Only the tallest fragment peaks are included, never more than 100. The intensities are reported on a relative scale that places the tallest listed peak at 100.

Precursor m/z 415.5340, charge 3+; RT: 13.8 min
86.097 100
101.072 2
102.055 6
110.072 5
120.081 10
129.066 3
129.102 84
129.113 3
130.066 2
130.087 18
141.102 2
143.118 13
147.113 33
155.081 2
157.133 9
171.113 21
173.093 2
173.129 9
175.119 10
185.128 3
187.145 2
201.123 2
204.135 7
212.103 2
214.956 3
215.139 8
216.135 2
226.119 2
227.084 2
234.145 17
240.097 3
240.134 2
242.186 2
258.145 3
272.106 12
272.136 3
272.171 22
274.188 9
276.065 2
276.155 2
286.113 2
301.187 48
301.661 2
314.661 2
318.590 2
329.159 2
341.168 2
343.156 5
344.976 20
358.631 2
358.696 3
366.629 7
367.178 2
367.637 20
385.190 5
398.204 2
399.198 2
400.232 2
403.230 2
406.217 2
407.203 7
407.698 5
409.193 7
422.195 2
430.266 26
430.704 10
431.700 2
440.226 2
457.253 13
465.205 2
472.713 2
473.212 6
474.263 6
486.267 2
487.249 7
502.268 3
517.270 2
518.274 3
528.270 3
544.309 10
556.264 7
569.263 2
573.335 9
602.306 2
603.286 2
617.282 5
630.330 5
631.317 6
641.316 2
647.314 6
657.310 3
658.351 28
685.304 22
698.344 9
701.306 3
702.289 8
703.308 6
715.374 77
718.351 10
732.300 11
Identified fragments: 175.12: y1 +R, 272.17: y2 +P, 400.23: y3 +Q, 457.25: y4 +G, 617.28: y5 +C(+57.02), 732.30: y6 +D, 430.70: y7^2 +K, 487.25: y8^2 +I, 272.11: b2 +C(+39.99)K, 385.19: b3 +I, 314.66: b5^2 +KD, 440.23: y4-NH3, 422.20: y7-NH3^2, 367.18: b3-H2O, 86.10: Imm-L/I, 101.07: Imm-Q, 129.11: Imm-R
Plausible peptides: {"C(+39.99)KIKDC(+57.02)GQPR": 0.75, "something unlisted": 0.25}

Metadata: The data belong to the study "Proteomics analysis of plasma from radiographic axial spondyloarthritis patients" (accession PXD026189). Species: Homo sapiens. The sample: material: depleted plasma; treatment: adalimumab; clinical group: axial spondyloarthritis, non-responder. The peptides come from proteins digested with trypsin. Measured on Q Exactive HF.